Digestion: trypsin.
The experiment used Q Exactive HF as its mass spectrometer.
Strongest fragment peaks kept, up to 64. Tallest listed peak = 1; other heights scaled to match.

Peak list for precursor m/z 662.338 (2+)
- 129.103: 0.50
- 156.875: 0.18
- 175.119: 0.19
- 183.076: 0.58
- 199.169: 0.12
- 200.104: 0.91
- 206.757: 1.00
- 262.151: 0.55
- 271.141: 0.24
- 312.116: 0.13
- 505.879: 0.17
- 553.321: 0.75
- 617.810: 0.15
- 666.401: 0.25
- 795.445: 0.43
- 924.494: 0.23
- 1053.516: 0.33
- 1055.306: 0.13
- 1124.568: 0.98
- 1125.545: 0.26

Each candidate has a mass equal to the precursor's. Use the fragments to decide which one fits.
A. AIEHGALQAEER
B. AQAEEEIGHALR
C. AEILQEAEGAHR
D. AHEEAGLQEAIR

The peptide is AQAEEEIGHALR (B). In terms of matched b and y ions, the counts are 1 for A, 9 for B, 1 for C and 1 for D.

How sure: 0.99
Interpreted peaks: 1124.568 is y10 | 200.104 is b2 | 553.321 is y5 | 183.076 is b2-NH3 | 795.445 is y7 | 1053.516 is y9 | 666.401 is y6 | 271.141 is b3 | 924.494 is y8 | 175.119 is y1 | 617.810 is y11-H2O++